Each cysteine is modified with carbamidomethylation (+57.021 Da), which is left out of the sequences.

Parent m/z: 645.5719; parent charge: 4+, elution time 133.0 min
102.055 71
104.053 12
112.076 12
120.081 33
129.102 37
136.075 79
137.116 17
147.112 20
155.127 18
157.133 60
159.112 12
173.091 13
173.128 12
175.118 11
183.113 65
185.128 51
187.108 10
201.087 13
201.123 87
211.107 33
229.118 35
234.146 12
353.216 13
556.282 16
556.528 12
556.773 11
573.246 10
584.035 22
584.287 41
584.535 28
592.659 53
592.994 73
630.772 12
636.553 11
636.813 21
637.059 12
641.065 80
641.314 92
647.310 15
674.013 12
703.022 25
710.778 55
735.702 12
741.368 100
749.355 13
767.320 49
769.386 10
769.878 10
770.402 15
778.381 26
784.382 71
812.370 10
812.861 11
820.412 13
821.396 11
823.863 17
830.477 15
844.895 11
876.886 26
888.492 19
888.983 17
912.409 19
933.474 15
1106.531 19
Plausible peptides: {"EVENSEDPKFREAVKAASDELSK via the M+1 peak": "weak", "EVEN[+0.9840]SEDPKFREAVKAASDELSK": "weak"}
Protein: Vinculin (VCL, P18206) | Protein positions: 770-792 | Measured neutral mass: 2578.258 Da (M+1 peak)
Peak annotations for the first candidate:
m/z 102.055: a1
m/z 120.081: imm. F
m/z 129.102: y1-H2O
m/z 147.112: y1
m/z 201.123: a2
m/z 211.107: b2-H2O
m/z 229.118: b2
m/z 234.146: y2
m/z 592.659: y16 3+
m/z 592.994: y16 3+ isotope
m/z 641.065: precursor-NH3 4+
m/z 641.314: precursor-NH3 4+ isotope
m/z 674.013: y18 3+
m/z 703.022: y19 3+
m/z 749.355: y7
m/z 820.412: y8
m/z 888.492: y16 2+

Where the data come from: Material from Homo sapiens was analysed. Recorded for this sample: material: prostate tissue (FFPE radical prostatectomy); extract: whole cell protein extract, SAX fractionated; method: Super-SILAC spike-in reference, Q Exactive. The peptides come from proteins digested with trypsin. Acquired with HCD fragmentation.